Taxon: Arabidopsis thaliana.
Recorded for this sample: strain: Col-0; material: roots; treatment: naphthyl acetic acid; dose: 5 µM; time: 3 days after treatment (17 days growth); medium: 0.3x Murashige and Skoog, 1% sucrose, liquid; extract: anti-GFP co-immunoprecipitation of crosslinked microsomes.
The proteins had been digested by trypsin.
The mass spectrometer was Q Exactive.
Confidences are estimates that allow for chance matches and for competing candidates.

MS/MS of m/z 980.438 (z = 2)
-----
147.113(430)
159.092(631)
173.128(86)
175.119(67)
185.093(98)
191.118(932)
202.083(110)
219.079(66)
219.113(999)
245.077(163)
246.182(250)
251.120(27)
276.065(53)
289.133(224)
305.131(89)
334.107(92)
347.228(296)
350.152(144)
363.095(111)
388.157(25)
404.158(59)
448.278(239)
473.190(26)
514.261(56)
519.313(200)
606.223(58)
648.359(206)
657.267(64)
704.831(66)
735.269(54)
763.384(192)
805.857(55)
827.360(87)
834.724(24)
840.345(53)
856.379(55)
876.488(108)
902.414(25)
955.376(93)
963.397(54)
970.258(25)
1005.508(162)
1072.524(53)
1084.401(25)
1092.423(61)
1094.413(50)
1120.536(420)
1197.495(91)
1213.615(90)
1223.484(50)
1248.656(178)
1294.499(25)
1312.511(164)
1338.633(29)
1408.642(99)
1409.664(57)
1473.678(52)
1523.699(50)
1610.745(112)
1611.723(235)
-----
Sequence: AFMSDC(+57.02)KDELDEATTVK, 0.99
Monoisotopic mass: 1958.8601 Da | Order not shown by the fragments: A1-F2
What each peak is:
y1: 147.11
a2: 191.12
int. MS: 219.08
b2: 219.11
int. DE: 245.08
y2: 246.18
int. DC(+57.02): 276.07
int. C(+57.02)K: 289.13
int. MSD: 334.11
y3: 347.23
b3: 350.15
int. SDC(+57.02): 363.10
int. DC(+57.02)K: 404.16
y4: 448.28
int. DELD: 473.19
y5: 519.31
y6: 648.36
y12++: 704.83
y7: 763.38
y14++: 805.86
b7: 840.35
b8: 955.38
y9: 1005.51
b9: 1084.40
y10: 1120.54
b10: 1197.50
y11: 1248.66
b11-H2O: 1294.50
b11: 1312.51
y12: 1408.64
y13: 1523.70
y14: 1610.75